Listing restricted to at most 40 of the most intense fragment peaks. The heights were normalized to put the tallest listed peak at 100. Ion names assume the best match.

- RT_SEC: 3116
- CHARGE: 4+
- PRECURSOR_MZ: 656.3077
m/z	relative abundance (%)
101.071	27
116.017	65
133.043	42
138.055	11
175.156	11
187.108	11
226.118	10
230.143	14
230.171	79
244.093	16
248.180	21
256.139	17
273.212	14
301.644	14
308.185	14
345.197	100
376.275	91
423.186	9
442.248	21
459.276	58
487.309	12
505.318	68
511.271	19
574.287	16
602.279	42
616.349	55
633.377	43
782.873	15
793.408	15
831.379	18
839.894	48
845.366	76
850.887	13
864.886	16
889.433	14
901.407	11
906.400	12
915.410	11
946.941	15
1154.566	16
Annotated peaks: 345.20: b1; 376.28: y1; 230.17: tag ion; 845.37: b5; 505.32: y2; 616.35: y3-NH3; 839.89: y11(2+); 633.38: y3; 133.04: imm. C(cam); 602.28: b3; 101.07: imm. Q; 442.25: b2; 831.38: y11-NH3(2+); 244.09: int QD; 864.89: b12(2+); 574.29: a3; 793.41: y4; 946.94: y13(2+); 782.87: y10(2+); 889.43: y12(2+); 308.19: y3-H2O(2+); 906.40: b13-H2O(2+); 487.31: y2-H2O; 915.41: b13(2+); 226.12: int PQ
Ranked matches:
1) [TMT6plex]-DPC[Carbamidomethyl]QDVNC[Carbamidomethyl]RPQETC[Carbamidomethyl]QEK[TMT6plex] (99%)
Formula: C99[13C]8H174N30[15N]2O38S3
Precursor mass error: -0.8 ppm
Intensity explained: 74%
Bonds covered: 12 of 16
From protein: Fc gamma binding protein (FCGBP, A0A3Q2I7S8)
Protein positions: 1342-1358
Observed mass: 2621.202 Da
Order not shown by the fragments: C8-E12

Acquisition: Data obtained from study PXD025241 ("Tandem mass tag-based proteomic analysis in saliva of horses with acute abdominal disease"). Source organism: Equus caballus. Sample details: material: saliva; mixed conditions: acute abdominal disease and healthy horses with pooled internal standard. The enzyme used for digestion was trypsin. Tandem mass spectra were obtained on Q Exactive Plus.